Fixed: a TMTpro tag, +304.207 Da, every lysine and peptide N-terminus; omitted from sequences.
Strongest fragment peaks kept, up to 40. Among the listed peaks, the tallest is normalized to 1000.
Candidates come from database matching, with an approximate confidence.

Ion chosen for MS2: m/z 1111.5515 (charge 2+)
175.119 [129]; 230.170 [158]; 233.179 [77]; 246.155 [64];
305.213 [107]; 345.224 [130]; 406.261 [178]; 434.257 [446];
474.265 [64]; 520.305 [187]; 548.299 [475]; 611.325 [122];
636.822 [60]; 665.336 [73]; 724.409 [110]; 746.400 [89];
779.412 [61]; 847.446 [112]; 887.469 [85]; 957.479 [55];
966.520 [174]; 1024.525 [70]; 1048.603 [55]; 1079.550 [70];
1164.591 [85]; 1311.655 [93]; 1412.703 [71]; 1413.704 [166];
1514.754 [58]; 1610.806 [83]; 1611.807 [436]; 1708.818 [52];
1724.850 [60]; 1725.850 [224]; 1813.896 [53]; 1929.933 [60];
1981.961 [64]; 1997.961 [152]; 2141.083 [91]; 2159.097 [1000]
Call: ENPTTFM(+15.99)GHYLHEVAR - 99%
PTMs: oxidation on M7; Chemical formula: C92[13C]7H149N25[15N]2O29S; Calculated monoisotopic mass: 2221.0911 Da; Error: -1.2 ppm; Backbone bonds with an ion: 12 of 15; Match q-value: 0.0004; Organism: Mus musculus; Neutral mass: 2221.088 Da
Fragment ions:
  175.119 y(1) +R
  246.155 y(2) +A
  345.224 y(3) +V
  474.265 y(4) +E
  611.325 y(5) +H
  724.409 y(6) +L
  887.469 y(7) +Y
  1024.525 y(8) +H
  434.257 b(1) +E
  548.299 b(2) +N
  746.400 b(4) +PT
  847.446 b(5) +T
  1164.591 y(10)-CH4SO
  1311.655 y(11)-CH4SO
  1412.703 y(12)-CH4SO
  1610.806 y(14)-CH4SO
  1724.850 y(15)-CH4SO
  406.261 a(1)
  520.305 a(2)
  1079.550 parent-CH4SO²⁺
  305.213 tag ion

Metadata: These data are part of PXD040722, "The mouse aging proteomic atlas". Sample origin: Mus musculus. Conditions of this sample: strain: C57BL/6J; genotype: wild type; mixed in run: ages 6, 15, 24 and 30 months. Digest: trypsin. The instrument in this experiment was Orbitrap Fusion Lumos.